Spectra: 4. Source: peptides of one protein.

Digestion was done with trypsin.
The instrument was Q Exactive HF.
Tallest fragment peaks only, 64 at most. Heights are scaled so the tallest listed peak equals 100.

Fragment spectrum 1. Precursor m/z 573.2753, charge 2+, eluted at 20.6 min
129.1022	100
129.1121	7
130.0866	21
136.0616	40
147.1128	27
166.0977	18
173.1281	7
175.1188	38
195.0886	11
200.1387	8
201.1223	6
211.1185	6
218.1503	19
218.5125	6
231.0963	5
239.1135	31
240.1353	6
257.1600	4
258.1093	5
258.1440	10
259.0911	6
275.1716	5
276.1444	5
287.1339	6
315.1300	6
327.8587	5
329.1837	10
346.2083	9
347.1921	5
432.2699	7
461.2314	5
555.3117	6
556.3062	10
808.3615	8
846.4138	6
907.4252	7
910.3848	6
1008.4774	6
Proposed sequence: HTVGSSTEEAK [high]
Labelled peaks: y(1)-H2O 129.1022, y(1)-NH3 130.0866, y(1) 147.1128, y(2)-H2O 200.1387, y(2)-NH3 201.1223, a(2) 211.1185, y(2) 218.1503, b(2) 239.1135, internal TVG-H2O 240.1353, internal TVG 258.1440, y(3)-H2O 329.1837, y(3) 347.1921, y(8) 808.3615, y(9) 907.4252, b(9)-H2O 910.3848, y(10) 1008.4774

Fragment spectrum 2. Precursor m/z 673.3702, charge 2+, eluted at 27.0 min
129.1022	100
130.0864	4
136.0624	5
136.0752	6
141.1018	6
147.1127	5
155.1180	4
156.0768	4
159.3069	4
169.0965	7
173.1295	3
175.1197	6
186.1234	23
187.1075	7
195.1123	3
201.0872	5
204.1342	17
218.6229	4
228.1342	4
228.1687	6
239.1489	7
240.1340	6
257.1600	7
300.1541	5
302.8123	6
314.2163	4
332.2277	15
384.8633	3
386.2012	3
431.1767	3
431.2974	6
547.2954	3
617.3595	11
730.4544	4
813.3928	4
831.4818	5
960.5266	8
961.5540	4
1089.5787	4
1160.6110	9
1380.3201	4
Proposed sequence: GKAEETLGEVKGK [high]
Labelled peaks: y(1)-H2O 129.1022, y(1)-NH3 130.0864, y(1) 147.1127, b(2)-NH3 169.0965, b(2) 186.1234, y(2)-NH3 187.1075, internal AE 201.0872, y(2) 204.1342, internal VK 228.1687, b(3)-H2O 239.1489, b(3)-NH3 240.1340, b(3) 257.1600, internal LGE 300.1541, y(3)-H2O 314.2163, y(3) 332.2277, b(4) 386.2012, internal AEET 431.1767, y(4) 431.2974, y(6) 617.3595, y(7) 730.4544, y(8) 831.4818, y(9) 960.5266, y(10) 1089.5787, y(11) 1160.6110

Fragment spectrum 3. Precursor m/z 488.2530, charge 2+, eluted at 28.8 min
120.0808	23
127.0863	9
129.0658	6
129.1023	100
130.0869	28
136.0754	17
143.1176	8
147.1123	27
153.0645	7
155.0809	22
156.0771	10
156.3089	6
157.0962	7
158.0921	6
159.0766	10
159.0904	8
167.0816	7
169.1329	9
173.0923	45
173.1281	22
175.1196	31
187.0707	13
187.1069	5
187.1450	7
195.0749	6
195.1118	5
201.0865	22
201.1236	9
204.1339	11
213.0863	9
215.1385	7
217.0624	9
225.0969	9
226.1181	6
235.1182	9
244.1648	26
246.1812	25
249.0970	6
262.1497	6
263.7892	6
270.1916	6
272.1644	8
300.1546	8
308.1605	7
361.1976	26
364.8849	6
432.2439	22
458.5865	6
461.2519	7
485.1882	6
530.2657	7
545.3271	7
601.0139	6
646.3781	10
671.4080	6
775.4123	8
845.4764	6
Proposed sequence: AEETLGEVK [high]
Labelled peaks: y(1)-H2O 129.1023, y(1)-NH3 130.0869, y(1) 147.1123, a(2) 173.0923, b(2) 201.0865, y(2) 246.1812, internal LGE 300.1546, y(4) 432.2439, y(5) 545.3271, y(6) 646.3781, y(7) 775.4123

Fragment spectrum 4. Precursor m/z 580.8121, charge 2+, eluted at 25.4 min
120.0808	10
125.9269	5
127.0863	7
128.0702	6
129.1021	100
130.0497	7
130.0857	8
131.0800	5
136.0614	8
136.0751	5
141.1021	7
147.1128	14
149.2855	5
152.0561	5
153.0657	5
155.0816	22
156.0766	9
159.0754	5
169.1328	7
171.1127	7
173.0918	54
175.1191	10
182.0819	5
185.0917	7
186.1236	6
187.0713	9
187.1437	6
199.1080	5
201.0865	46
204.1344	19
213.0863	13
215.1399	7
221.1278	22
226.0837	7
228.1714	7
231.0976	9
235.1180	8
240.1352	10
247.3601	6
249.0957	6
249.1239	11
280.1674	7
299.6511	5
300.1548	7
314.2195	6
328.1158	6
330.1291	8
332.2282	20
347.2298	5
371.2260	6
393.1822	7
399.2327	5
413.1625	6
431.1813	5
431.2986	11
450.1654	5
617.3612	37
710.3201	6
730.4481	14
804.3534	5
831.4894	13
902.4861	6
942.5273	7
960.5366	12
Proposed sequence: AEETLGEVKGK [high]
Labelled peaks: y(1)-H2O 129.1021, y(1)-NH3 130.0857, y(1) 147.1128, a(2) 173.0918, y(2)-H2O 186.1236, b(2) 201.0865, y(2) 204.1344, internal LGE 300.1548, y(3)-H2O 314.2195, b(3) 330.1291, y(3) 332.2282, b(4)-H2O 413.1625, b(4) 431.1813, y(4) 431.2986, y(6) 617.3612, y(7) 730.4481, y(8) 831.4894, y(9)-H2O 942.5273, y(9) 960.5366

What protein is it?
LEA domain protein (ALT_1639, A0AAN5YR63, Aspergillus lentulus).

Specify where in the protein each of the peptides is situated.
HTVGSSTEEAK (77-87), GKAEETLGEVKGK (110-122), AEETLGEVK (112-120), AEETLGEVKGK (112-122).

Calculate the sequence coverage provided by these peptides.
17%, that is 24 of 140 residues.